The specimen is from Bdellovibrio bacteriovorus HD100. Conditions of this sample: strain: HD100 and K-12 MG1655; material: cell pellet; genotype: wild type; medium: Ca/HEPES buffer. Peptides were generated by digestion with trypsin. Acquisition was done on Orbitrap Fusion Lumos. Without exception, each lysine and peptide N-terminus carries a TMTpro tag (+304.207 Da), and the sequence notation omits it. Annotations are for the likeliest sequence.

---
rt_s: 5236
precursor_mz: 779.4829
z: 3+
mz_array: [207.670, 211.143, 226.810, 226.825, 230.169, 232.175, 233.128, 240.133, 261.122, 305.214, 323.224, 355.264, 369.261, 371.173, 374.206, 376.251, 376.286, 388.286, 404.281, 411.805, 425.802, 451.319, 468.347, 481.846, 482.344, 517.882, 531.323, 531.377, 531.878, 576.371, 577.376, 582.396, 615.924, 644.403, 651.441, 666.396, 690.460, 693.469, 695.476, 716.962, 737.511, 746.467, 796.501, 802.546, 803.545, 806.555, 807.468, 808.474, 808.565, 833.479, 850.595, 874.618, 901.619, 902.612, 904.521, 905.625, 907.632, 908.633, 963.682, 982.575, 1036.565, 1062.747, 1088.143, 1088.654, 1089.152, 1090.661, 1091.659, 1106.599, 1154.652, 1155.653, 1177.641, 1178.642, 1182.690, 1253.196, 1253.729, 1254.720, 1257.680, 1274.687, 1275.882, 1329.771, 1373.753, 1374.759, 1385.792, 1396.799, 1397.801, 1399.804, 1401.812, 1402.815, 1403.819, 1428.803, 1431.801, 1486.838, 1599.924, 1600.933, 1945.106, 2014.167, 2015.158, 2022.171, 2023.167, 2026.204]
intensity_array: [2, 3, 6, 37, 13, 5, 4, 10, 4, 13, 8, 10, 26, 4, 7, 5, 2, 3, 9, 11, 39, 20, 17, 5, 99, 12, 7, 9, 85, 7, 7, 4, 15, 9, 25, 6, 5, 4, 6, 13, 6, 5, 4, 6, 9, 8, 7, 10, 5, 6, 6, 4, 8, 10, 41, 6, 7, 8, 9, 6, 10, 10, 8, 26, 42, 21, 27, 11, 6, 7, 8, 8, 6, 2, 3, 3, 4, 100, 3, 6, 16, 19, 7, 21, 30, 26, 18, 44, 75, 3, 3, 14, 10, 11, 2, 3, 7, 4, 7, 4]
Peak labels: 233.128 (internal-PY-CO); 240.133 (internal-PAA); 261.122 (internal-PY); 305.214 (cleaved tag); 369.261 (b1++); 371.173 (internal-PAAM); 374.206 (internal-PYI); 425.802 (b2++); 482.344 (b3++); 531.323 (y5); 531.878 (b4++); 615.924 (b6++); 644.403 (y6); 651.441 (b7++); 716.962 (b8++); 737.511 (b1); 807.468 (y7); 850.595 (b2); 904.521 (y8); 963.682 (b3); 1062.747 (b4); 1106.599 (y10); 1177.641 (y11); 1178.642 (y11 iso1); 1274.687 (y12); 1373.753 (y13); 1374.759 (y13 iso1); 1486.838 (y14); 1599.924 (y15); 1600.933 (y15 iso1)
Putative peptide: KIIVPAAMPYILSGVR
Confidence: firm
Mods: only the fixed ones | Formula: C97[13C]14H188N22[15N]4O25S | Calculated monoisotopic mass: 2335.4311 Da | Source protein: ABC transporter, permease component (ssuC, Q6MJM4) | Protein positions: 189-204 | Observed mass: 2335.427 Da | Order not fixed by the main ion series: L12-R16